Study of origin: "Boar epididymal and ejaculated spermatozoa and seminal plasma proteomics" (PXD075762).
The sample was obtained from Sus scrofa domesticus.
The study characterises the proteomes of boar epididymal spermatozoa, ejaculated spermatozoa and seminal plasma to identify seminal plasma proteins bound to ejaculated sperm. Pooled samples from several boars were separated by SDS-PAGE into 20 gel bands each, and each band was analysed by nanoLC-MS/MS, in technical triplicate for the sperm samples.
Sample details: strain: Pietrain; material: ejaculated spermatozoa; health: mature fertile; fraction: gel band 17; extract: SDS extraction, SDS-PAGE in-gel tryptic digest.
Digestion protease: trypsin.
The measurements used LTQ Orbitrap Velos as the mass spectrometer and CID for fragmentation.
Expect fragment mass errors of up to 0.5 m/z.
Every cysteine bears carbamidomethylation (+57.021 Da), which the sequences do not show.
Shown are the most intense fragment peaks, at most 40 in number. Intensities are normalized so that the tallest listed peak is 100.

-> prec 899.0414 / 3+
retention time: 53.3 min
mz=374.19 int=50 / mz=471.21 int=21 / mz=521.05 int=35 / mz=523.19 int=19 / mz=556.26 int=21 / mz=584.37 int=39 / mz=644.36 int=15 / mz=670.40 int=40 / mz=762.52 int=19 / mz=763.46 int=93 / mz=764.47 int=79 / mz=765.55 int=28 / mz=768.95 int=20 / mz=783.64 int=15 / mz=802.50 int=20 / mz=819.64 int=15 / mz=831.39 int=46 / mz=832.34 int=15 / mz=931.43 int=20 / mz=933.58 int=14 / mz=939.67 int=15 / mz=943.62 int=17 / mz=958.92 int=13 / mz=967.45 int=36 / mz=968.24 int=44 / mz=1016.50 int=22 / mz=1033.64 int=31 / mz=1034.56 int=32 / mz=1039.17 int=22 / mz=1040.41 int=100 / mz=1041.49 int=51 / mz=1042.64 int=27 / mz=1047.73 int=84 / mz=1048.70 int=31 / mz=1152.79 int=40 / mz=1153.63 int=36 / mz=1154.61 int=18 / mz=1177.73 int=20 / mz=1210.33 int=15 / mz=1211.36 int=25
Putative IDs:
#1 EM(+15.99)DPICGTN(+0.98)GKSYANPCIFCSEK [toss-up, 40%]
#2 EM(+15.99)DPICGTNGKSYAN(+0.98)PCIFCSEK [long shot, 15%]
Annotated peaks (top candidate):
ion	m/z
y8	1040.41
y18^2+	1047.73
y8 M+1	1041.49
b3-18	374.19
y20^2+	1152.79
y5	670.40
y17^2+	967.45
y8^2+	521.05
b4-18	471.21
y20^3+	768.95
y13^2+	802.50
y4	523.19
b14-18^2+ or b6	762.52
y7	943.62
y21^2+ or b21^2+	1210.33